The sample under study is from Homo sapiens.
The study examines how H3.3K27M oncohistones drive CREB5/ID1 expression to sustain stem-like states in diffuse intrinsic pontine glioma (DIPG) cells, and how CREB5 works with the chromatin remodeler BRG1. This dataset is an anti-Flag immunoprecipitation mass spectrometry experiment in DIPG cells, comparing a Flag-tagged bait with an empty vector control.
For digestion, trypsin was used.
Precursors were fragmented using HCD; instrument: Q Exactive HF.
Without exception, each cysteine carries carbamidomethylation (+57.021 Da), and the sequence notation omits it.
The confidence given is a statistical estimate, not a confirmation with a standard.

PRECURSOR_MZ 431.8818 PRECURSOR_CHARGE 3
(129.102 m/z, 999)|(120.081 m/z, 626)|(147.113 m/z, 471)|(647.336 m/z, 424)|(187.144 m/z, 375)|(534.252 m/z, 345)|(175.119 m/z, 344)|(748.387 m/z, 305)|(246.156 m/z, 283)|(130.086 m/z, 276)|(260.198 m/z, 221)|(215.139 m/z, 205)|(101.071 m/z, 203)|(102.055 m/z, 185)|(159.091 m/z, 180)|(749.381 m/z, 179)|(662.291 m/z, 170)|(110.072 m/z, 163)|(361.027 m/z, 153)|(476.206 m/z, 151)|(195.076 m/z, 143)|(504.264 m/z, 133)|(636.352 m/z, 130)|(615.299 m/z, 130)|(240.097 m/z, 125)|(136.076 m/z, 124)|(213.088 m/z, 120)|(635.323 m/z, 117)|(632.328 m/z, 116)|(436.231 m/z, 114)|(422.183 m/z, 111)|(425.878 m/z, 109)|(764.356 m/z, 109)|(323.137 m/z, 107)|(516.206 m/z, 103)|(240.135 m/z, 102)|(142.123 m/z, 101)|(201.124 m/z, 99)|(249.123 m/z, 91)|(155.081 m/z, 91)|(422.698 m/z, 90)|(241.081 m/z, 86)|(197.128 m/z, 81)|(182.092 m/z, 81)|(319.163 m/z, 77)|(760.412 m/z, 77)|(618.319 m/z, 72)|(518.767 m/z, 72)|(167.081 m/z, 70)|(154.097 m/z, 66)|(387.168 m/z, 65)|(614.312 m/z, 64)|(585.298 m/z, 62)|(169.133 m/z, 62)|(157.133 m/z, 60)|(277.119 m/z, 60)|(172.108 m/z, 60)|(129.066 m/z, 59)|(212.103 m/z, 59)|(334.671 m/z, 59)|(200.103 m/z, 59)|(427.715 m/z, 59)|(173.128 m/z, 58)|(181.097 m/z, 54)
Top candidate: QEFEKQDELK (0.99)
Modifications: none; Observed mass: 1292.624 Da
Identified fragments:
  129.102 y1-H2O
  120.081 imm(F)
  147.113 y1
  534.252 int. EFEK
  130.086 y1-NH3
  260.198 y2
  101.071 a1
  102.055 imm(E)
  504.264 y4
  615.299 y5-NH3
  240.097 b2-H2O
  632.328 y5
  436.231 y7-H2O^2+
  425.878 p-H2O^3+
  516.206 b4-H2O
  241.081 b2-NH3
  760.412 y6
  518.767 y8^2+
  387.168 b3-H2O
  614.312 y5-H2O